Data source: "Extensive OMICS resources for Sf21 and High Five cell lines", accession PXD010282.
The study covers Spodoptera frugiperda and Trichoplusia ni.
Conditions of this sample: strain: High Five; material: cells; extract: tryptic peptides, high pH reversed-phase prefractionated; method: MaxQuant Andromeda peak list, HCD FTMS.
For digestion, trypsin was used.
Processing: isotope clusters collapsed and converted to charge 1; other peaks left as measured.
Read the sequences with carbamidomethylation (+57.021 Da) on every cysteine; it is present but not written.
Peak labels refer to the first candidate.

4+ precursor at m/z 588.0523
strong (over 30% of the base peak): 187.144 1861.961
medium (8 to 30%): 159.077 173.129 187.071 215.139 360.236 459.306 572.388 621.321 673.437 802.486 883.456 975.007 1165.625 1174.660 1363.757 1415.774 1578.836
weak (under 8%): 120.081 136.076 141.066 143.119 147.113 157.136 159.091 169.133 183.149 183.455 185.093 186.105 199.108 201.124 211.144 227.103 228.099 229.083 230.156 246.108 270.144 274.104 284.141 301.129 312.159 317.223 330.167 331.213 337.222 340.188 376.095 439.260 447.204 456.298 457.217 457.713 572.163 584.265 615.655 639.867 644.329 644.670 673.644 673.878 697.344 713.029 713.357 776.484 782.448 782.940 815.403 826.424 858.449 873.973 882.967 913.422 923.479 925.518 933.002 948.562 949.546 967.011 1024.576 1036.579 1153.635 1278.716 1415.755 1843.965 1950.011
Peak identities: y1 = 147.113 | y3 = 360.236 | y4 = 459.306 | y4²⁺ = 230.156 | y5 = 572.388 | y6 = 673.437 | y6²⁺ = 337.222 | y7 = 802.486 | y8 = 949.546 | y9 = 1036.579 | y10 = 1165.625 | y11 = 1278.716 | y11²⁺ = 639.867 | y12 = 1415.755 | y13 = 1578.836 | y14²⁺ = 882.967 | y15 = 1861.961 | y15³⁺ = 621.321 | y16²⁺ = 975.007 | b2 = 215.139 | b3 = 330.167 | y15-H2O = 1843.965 | b3-H2O = 312.159 | a2 = 187.144 | int. AS-H2O = 141.066 | int. AS = 159.077 | int. SP = 185.093 | int. DA = 187.071 | int. DAS = 274.104 | int. PW = 284.141 | int. YH = 301.129 | int. PWY = 447.204 | int. PWYH = 584.265 | int. PWYHI = 697.344 | immonium F = 120.081 | immonium Y = 136.076 | immonium W = 159.091
Leading candidate: TIDASPWYHIESFETLVGRK
Match probability: 99%
Alternatives: none close
Modified residues: none | Neutral mass: 2348.180 Da